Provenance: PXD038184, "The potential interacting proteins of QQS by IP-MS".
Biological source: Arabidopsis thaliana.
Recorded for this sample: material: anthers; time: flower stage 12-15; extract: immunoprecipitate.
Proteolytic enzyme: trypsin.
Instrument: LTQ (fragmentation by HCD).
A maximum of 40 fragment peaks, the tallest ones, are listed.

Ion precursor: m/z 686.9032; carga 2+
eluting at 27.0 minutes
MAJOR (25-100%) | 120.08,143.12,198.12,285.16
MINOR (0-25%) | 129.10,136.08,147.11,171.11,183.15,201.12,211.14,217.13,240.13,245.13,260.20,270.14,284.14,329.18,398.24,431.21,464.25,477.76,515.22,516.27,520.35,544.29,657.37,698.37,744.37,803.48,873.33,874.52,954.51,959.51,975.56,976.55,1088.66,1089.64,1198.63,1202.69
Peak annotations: y1 (147.11), y2 (260.20), y4 (520.35), y6 (803.48), y7 (874.52), y8 (975.56), y9 (1088.66), y10 (1202.69), b1 (171.11), b2 (285.16), b3 (398.24), y1-H2O (129.10), a1 (143.12), int(TAP) (270.14), int(PW) (284.14), int(NLT) (329.18), int(PWF) (431.21), int(PWFL) (544.29), int(PWFLL) (657.37), imm F (120.08)
Proposed sequence: [+57.0215]-INLTAPWFLLK [good, 85%]
Modified residues: carbamidomethylation on the N-terminus
Formula: C68H105N15O15
Mass error: +0.3 ppm
Bonds covered: 8 of 10
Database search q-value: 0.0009
Precursor neutral mass: 1371.792 Da
Stretches of unproven order: P6-W7, F8-L9